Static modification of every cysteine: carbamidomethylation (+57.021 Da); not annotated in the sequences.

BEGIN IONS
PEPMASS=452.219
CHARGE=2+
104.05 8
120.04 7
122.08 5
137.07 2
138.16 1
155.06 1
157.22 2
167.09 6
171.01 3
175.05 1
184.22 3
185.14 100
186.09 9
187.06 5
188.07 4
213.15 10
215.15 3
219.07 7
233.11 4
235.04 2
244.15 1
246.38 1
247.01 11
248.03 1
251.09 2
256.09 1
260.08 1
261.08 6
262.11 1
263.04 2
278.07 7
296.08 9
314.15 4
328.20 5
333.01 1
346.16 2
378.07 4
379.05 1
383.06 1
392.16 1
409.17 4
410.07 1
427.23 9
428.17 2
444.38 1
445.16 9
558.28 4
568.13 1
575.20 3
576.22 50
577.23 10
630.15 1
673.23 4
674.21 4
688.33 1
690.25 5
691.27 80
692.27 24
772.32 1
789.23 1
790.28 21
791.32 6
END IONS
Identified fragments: y2 (314.15), y3 (445.16), y4 (576.22), y5 (691.27), y6 (790.28), b2 (213.15), b3 (328.20), y1-H2O (167.09), y2-H2O (296.08), y3-H2O (427.23), y4-H2O (558.28), y5-H2O (673.23), y5-NH3 (674.21), y1 or a2 (185.14), Imm-M (104.05), y4 M+1 (577.23), y5 M+1 (692.27), y6 M+1 (791.32)
Peptide call: LVDMMER[Label:13C(6)15N(4)]
ID confidence: 99%
Alternatives: -
Molecular formula: C30[13C]6H64N6[15N]4O12S2
Share of listed intensity explained: 74%
Precursor neutral mass: 902.423 Da

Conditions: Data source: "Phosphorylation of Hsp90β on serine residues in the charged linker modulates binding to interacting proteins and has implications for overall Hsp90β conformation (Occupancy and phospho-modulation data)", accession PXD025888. The sample is from Homo sapiens. The spectra were recorded on Orbitrap Fusion. Fragment masses are of low resolution, good to about 0.5 m/z.